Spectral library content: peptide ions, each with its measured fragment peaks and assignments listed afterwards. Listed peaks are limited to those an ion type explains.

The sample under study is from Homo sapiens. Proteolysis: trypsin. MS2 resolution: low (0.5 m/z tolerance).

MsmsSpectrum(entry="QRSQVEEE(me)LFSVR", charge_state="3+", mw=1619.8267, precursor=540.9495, mz=[274.37,300.34,355.81,361.31,429.36,492.02,500.72,508.38,509.53,557.53,621.47,622.21,631.00,674.39,723.84,728.40,764.62,893.87,894.70], int=[130,46,115,307,155,178,528,999,242,707,666,99,449,198,90,61,214,138,35], ann=["y2","b5^2","b6-18^2","y3","b7^2","b8-18^2","b8^2 or b4","y4","y4 isotope","b9^2","y5","b10-18^2","b10^2","b11^2","b12^2","b6","y6","y7","y7 isotope"])
Conf.: very likely